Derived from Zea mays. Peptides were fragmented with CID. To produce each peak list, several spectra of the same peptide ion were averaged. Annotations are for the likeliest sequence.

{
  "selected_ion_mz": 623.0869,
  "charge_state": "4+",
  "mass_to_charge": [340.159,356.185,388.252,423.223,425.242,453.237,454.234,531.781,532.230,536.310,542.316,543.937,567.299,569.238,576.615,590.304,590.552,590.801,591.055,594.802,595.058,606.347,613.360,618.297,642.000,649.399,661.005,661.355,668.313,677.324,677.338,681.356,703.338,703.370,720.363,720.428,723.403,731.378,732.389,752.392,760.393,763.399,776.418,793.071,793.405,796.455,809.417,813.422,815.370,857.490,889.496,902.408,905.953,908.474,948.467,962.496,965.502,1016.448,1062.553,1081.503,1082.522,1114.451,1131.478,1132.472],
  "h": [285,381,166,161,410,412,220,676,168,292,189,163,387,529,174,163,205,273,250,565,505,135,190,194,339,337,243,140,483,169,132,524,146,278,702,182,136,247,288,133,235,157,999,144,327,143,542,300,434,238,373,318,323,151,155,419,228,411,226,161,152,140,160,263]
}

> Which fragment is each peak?
423.223 = y3 +FTR, 536.310 = y4 +I, 649.399 = y5 +I, 720.428 = y6 +A, 857.490 = y7 +H, 720.363 = y12^2, 905.953 = y16^2, 962.496 = y17^2 +L, 642.000 = y17^3, 703.370 = y19^3 +AI, 760.393 = y21^3 +GN, 594.802 = y22^4 +P, 453.237 = b5, 425.242 = a5, 340.159 = int(PGNA), 356.185 = int(GNAI), 454.234 = b5 iso1, 595.058 = y22^4 iso1

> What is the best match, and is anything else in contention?
1. LPGNAILGEGKPENQNHAIIFTR: 0.99